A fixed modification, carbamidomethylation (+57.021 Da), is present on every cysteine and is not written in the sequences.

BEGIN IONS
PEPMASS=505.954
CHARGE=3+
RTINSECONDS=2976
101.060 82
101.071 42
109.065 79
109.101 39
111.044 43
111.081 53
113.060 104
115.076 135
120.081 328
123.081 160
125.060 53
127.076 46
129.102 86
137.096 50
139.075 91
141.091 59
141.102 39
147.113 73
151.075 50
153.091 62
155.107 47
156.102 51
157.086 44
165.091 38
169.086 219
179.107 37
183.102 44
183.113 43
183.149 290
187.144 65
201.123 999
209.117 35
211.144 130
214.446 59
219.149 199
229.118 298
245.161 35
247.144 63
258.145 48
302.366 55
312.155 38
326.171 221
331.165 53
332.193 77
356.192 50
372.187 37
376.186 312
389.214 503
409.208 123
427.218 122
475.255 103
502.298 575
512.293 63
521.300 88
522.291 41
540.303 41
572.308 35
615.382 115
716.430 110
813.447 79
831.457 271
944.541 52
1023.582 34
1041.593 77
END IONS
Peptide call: DIFVPIDTIIGGQK (confidence 99%)
Mods: none
Molecular formula: C70H114N16O21
Calculated monoisotopic mass: 1514.8344 Da
Measured neutral mass: 1514.840 Da
Peak assignments: 147.113 [y1 +K] | 332.193 [y3 +GQ] | 389.214 [y4 +G] | 502.298 [y5 +I] | 615.382 [y6 +I] | 716.430 [y7 +T] | 831.457 [y8 +D] | 944.541 [y9 +I] | 1041.593 [y10 +P] | 521.300 [y10^2] | 229.118 [b2 +DI] | 376.186 [b3 +F] | 475.255 [b4 +V] | 572.308 [b5 +P] | 129.102 [y1-H2O] | 258.145 [y2-NH3] | 372.187 [y4-NH3] | 813.447 [y8-H2O] | 1023.582 [y10-H2O] | 512.293 [y10-H2O^2] | 201.123 [a2] | 183.149 [internal PI-CO] | 211.144 [internal PI] | 219.149 [internal FV-CO] | 247.144 [internal FV] | 326.171 [internal PID] | 356.192 [internal IGGQ] | 427.218 [internal PIDT] | 540.303 [internal PIDTI] | 101.071 [immonium Q] | 120.081 [immonium F]

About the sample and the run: The sample originates from Legionella pneumophila. The study asks how transmembrane-domain effectors of Legionella pneumophila are secreted by the type IVb (Dot/Icm) secretion system. Bacterial crude membranes were separated on a sucrose density gradient into 12 fractions, and fractions were analysed by in-gel digestion and LC-MS/MS to profile effector localisation. Some inner membrane samples were urea-extracted before analysis. Cleavage enzyme: trypsin. Fragmentation by HCD; spectra measured on Q Exactive.